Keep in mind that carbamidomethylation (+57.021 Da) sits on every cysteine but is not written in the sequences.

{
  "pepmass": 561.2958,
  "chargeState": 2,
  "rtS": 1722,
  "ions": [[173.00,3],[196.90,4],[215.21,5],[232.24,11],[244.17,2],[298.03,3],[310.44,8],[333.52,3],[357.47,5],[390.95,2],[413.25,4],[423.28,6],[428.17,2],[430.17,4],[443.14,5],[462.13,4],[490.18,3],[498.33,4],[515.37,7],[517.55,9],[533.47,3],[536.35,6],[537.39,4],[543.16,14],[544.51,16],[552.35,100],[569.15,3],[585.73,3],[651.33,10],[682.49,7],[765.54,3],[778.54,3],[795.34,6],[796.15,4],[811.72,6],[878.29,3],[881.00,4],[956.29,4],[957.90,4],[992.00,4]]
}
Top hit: QDLNDLIYK
Reliability: near certain
Alternative assignments: nothing close
Modified residues: none
Elemental formula: C50H80N12O17
Calculated monoisotopic mass: 1120.5764 Da
Precursor error: +0.5 ppm
Backbone bonds with an ion: 5 of 8
Taxon: Acetobacterium wieringae
Measured neutral mass: 1120.577 Da
Residues the ladder does not order: Q1-D2, I7-K9
Matched peaks:
423.28	y(3)
536.35	y(4)
651.33	y(5)
765.54	y(6)
244.17	b(2)
569.15	b(5)-NH3
795.34	b(7)-NH3
552.35	precursor-H2O^2
796.15	b(7)-NH3 iso1

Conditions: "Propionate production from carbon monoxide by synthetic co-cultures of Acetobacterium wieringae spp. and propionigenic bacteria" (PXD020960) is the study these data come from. Organisms in this study: Acetobacterium wieringae and Anaerotignum neopropionicum DSM 3847. Recorded for this sample: strain: Acetobacterium wieringae strain JM + Anaerotignum neopropionicum DSM 3847; material: cell pellet; treatment: carbon monoxide with 20 mM acetate; medium: basal medium with 1 mM formate, 0.1 g/L yeast extract, 20 mM acetate, CO/N2/CO2 (50:30:20) headspace; time: day 4; extract: SDS lysate, in-gel trypsin digest; fraction: gel slice 1. The enzyme used for digestion was trypsin. Run on LTQ Orbitrap, fragmented with CID. Expect fragment mass errors of up to 0.5 m/z.